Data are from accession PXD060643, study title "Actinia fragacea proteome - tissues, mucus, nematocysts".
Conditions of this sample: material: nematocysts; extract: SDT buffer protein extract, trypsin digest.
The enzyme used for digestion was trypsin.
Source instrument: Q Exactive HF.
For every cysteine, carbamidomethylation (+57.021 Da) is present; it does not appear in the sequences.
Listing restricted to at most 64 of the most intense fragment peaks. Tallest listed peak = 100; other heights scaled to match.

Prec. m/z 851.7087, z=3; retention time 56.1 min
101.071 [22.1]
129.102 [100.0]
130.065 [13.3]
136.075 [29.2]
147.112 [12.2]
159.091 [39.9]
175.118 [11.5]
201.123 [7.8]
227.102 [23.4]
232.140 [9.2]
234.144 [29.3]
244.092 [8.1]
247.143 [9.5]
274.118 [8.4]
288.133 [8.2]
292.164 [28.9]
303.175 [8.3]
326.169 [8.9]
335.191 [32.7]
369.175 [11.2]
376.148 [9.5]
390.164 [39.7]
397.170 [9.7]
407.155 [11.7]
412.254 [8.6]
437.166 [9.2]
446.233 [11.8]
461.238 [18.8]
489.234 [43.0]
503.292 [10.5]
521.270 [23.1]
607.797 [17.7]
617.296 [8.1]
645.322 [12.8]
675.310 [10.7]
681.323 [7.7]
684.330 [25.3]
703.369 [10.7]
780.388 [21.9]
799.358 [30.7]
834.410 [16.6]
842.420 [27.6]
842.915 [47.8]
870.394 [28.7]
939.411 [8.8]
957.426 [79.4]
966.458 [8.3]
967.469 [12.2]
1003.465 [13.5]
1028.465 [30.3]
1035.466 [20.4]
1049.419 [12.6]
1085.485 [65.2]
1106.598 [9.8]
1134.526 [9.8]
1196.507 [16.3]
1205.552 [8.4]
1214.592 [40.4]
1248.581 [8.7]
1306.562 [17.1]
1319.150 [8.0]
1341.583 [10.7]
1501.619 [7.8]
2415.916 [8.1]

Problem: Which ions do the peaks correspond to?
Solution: {"immonium Q": 101.07, "y1-H2O+": 129.10, "immonium Y": 136.08, "y1+": 147.11, "immonium W": 159.09, "int PE": 227.10, "y2+": 234.14, "int DQ": 244.09, "int WS": 274.12, "int WT": 288.13, "b2+": 292.16, "y3+": 335.19, "int PEY": 390.16, "int SADY": 437.17, "int PEYV": 489.23, "y4+": 521.27, "int PEYVW": 675.31, "b5+": 681.32, "y5+": 684.33, "b6+": 780.39, "y6+": 799.36, "y7+": 870.39, "y8-H2O+": 939.41, "y8+": 957.43, "y9+": 1028.47, "y10+": 1085.49, "y11-NH3+": 1196.51}

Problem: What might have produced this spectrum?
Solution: YKPEYVWSDGDQGASADYWTSK
Reliability: firm, 99%
Alternative assignments: none

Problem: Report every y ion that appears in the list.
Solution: y1, y2, y3, y4, y5, y6, y7, y8, y9 and y10.

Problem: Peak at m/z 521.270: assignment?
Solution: The signal at m/z 521.270 is annotated y4+: the last 4 residues (WTSK), charge 1+.

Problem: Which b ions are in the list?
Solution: b2, b5 and b6.